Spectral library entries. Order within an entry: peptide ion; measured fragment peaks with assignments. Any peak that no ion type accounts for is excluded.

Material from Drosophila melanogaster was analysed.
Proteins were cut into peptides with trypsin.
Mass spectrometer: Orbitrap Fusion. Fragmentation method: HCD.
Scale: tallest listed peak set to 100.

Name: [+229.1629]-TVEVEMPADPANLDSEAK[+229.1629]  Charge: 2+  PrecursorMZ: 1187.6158
m/z 169.097 (1) PA internal
m/z 229.117 (3) VE internal
m/z 230.170 (43) tag ion
m/z 283.139 (5) PAN internal
m/z 284.123 (9) PAD internal
m/z 303.222 (8) a1
m/z 331.217 (27) b1
m/z 376.274 (26) y1
m/z 396.223 (4) PANL internal
m/z 398.165 (1) DPAN internal
m/z 402.290 (9) a2
m/z 412.274 (3) b2-18
m/z 415.162 (1) MPAD internal
m/z 429.301 (1) y2-18
m/z 430.285 (24) b2
m/z 447.311 (29) y2
m/z 511.249 (5) PANLD internal
m/z 531.332 (11) a3
m/z 541.317 (2) b3-18
m/z 559.327 (79) b3
m/z 566.256 (1) PADPAN internal
m/z 576.354 (8) y3
m/z 630.401 (11) a4
m/z 658.395 (40) b4
m/z 663.385 (51) y4
m/z 759.443 (16) a5
m/z 769.428 (4) b5-18
m/z 778.412 (16) y5
m/z 787.438 (100) b5
m/z 890.485 (10) a6
m/z 900.464 (1) b6-18
m/z 918.478 (38) b6
m/z 988.509 (3) y7-17
m/z 1005.538 (12) y7
m/z 1015.527 (3) b7
m/z 1076.574 (3) y8
m/z 1086.565 (4) b8
m/z 1155.619 (6) y9-18
m/z 1156.604 (4) y9-17
m/z 1173.627 (78) y9
m/z 1183.582 (3) b9-18
m/z 1201.594 (32) b9
m/z 1288.653 (5) y10
m/z 1359.688 (3) y11
m/z 1369.684 (1) b11
m/z 1438.723 (1) y12-18
m/z 1456.742 (18) y12
m/z 1587.781 (3) y13
m/z 1716.828 (1) y14
Confidence: 99%